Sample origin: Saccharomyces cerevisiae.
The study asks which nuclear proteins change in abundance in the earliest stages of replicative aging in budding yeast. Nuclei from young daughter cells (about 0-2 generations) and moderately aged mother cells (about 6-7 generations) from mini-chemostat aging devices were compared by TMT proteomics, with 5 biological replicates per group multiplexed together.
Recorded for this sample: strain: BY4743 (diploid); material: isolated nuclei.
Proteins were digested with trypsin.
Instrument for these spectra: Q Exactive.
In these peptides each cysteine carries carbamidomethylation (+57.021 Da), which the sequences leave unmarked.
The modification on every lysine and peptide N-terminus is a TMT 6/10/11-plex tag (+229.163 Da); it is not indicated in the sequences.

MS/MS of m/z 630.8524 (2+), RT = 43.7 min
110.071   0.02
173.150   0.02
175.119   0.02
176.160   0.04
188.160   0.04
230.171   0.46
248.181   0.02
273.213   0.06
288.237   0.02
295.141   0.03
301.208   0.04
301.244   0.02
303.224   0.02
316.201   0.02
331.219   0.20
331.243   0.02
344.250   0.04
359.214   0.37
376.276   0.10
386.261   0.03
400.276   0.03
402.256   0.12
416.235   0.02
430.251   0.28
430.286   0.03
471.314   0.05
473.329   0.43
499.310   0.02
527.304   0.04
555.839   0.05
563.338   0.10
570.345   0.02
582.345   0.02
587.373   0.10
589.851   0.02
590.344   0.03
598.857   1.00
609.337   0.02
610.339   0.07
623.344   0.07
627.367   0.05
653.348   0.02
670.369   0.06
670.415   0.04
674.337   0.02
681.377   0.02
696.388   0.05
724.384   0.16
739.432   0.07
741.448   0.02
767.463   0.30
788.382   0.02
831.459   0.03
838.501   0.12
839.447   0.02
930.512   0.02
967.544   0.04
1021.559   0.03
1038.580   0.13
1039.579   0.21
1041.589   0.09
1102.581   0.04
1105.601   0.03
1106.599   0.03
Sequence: EAPM[+15.9949]NPK
Reliability: 0.99
PTMs: oxidation on M4 | Calculated mass: 1259.6950 Da | Explained intensity: 68% | Backbone bonds with an ion: 6 of 6 | Protein match: Actin (ACT1, P60010) | Residues: 107-113 | Neutral mass: 1259.690 Da | Order not shown by the fragments: none
Annotation:
230.171 intact tag
331.219 a1
359.214 b1
376.276 y1
402.256 a2
416.235 y5++
430.251 b2
473.329 y2
499.310 a3
527.304 b3
570.345 y3-NH3
587.373 y3
598.857 precursor-CH4SO++
610.339 b4-CH4SO
670.415 y4-CH4SO
674.337 b4
724.384 b5-CH4SO
767.463 y5-CH4SO
788.382 b5
831.459 y5
838.501 y6-CH4SO